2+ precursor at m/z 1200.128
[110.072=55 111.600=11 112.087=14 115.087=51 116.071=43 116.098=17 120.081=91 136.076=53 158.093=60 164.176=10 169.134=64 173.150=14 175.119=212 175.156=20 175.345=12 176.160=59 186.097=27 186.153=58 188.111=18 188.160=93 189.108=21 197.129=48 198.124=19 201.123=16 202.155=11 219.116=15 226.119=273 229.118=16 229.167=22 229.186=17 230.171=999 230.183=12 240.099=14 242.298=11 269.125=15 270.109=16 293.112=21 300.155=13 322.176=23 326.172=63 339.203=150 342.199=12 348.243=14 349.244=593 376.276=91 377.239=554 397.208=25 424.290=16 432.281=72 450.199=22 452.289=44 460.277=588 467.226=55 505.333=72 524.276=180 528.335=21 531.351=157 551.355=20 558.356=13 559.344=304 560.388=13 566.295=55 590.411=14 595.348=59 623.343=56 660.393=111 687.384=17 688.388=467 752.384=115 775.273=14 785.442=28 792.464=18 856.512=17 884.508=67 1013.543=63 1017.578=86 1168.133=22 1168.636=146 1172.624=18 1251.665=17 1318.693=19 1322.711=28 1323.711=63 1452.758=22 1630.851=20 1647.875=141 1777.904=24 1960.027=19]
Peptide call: (+229.16)-FM(+15.99)VEPVEASFPQLLVYER
Confidence in the match: 99%
Monoisotopic mass: 2398.2446 Da
Matched intensity: 71%
Cleavages seen: 11 of 17
Protein: Methyltransferase-like protein 22 (Mettl22, Q8R1C6)
Position in protein: 361-378
Measured neutral mass: 2398.241 Da
Order taken from the database: P5-E7, S9-F10, P11-Q12, Y16-E17
Fragment ions:
| m/z | ion |
|---|---|
| 175.119 | y1 |
| 467.226 | y3 |
| 566.295 | y4 |
| 792.464 | y6 |
| 1017.578 | y8 |
| 1251.665 | y10 |
| 1322.711 | y11 |
| 1647.875 | y14 |
| 377.239 | b1 |
| 524.276 | b2 |
| 623.343 | b3 |
| 752.384 | b4 |
| 158.093 | y1-NH3 |
| 450.199 | y3-NH3 |
| 1630.851 | y14-NH3 |
| 460.277 | b2-CH4SO |
| 559.344 | b3-CH4SO |
| 688.388 | b4-CH4SO |
| 785.442 | b5-CH4SO |
| 884.508 | b6-CH4SO |
| 1318.693 | b10-CH4SO |
| 349.244 | a1 |
| 595.348 | a3 |
| 1168.133 | parent-CH4SO^2+ |
| 300.155 | int VEA |
| 326.172 | int VEP |
| 339.203 | int PQL |
| 397.208 | int PVEA |
| 452.289 | int PQLL |
| 551.355 | int PQLLV |
| 112.087 | Imm-R-NH3 |
| 120.081 | Imm-F |
| 136.076 | Imm-Y |
| 230.171 | whole tag |

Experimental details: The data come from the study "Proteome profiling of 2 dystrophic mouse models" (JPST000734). The sample was sourced from Mus musculus. Sample details: strain: C57BL/6 background; material: tibialis anterior muscle; health: mixed: healthy and Duchenne muscular dystrophy models; time: 80 weeks of age; multiplexed genotypes: wild type, mdx, mdx52 (3 mice each); fraction: IEF fraction 38. Enzyme: trypsin. Instrument: Q Exactive (fragmentation by HCD).